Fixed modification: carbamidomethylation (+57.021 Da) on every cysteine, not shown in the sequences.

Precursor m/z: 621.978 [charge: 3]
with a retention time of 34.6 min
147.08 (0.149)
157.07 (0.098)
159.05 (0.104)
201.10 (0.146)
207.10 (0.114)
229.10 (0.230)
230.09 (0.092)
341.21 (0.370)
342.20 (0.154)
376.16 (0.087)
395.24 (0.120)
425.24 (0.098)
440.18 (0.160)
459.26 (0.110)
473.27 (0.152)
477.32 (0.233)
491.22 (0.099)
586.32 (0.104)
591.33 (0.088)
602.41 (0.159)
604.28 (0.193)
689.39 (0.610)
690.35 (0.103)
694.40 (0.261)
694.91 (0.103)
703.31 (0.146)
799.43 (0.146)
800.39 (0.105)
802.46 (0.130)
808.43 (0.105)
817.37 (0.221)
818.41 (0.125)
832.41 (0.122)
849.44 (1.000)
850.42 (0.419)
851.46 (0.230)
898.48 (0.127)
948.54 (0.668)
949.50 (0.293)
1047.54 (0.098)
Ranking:
1. LDFTPDQVVCSENLVK | 99%
Chemical formula: C81H130N20O28S; Monoisotopic mass: 1862.9084 Da; Bonds covered: 10 of 15; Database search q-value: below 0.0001; Protein match: Uncharacterized protein (Nmar_0999, A9A3G3); Protein's organism: Nitrosopumilus maritimus; Residues the ladder does not order: L1-D2, P5-Q7, N13-V15
Assignments: y1 = 147.08 | y4 = 473.27 | y5 = 602.41 | y6 = 689.39 | y7 = 849.44 | y7 2+ = 425.24 | y8 = 948.54 | y9 = 1047.54 | y12 2+ = 694.40 | b2 = 229.10 | b3 = 376.16 | b4 = 477.32 | b7 = 817.37 | y3-H2O = 341.21 | y7-NH3 = 832.41 | b7-H2O = 799.43 | b8-H2O = 898.48 | a2 = 201.10 | y6 isotope = 690.35 | y7 isotope = 850.42 | y8 isotope = 949.50

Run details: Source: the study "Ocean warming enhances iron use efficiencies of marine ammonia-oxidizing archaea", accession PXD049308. The sample under study is from Nitrosopumilus maritimus SCM1. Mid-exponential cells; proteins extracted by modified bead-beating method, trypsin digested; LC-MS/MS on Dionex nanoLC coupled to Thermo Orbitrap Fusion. Sample details: strain: SCM1; material: whole cells; medium: trace metal clean medium with 1 mM ammonia. Protease used: trypsin. For these measurements the instrument was Orbitrap Fusion. Fragment tolerance: 0.5 m/z.